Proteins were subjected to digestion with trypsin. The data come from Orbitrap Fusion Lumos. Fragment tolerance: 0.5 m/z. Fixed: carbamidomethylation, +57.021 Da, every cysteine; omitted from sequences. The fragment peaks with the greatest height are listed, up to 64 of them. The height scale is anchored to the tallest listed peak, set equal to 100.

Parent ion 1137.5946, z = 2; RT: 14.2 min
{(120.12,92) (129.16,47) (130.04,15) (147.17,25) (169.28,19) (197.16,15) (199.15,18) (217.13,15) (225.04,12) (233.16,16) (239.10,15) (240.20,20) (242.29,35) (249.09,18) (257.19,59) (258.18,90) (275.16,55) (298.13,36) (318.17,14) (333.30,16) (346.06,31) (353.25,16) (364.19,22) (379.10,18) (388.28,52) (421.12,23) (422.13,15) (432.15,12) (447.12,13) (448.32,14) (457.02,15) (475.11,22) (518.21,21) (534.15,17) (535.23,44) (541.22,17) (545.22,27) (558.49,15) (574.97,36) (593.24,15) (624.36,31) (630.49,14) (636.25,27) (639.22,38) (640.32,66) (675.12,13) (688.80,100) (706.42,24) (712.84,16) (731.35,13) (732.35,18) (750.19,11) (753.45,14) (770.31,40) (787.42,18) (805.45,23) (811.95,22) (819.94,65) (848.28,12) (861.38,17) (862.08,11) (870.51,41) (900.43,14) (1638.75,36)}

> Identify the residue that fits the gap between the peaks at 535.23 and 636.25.
It works out to 101.02, which fits threonine (T) (residue mass 101.05).

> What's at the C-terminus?
Lysine, i.e. K.

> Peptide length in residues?
Residue count: 19.

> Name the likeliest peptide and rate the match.
VPTVSRPYSFIEFDTFIQK
Conf.: confident
Lower-ranked matches: n/a

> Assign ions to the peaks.
y1	147.17
y2	275.16
y3	388.28
y4	535.23
y5	636.25
b2	197.16
b3	298.13
b6	640.32
b8	900.43
b11++	624.36
b12++	688.80
b14	1638.75
b14++	819.94
b15++	870.51
y1-H2O	129.16
y2-H2O	257.19
y4-NH3	518.21
b4-H2O	379.10
immonium F	120.12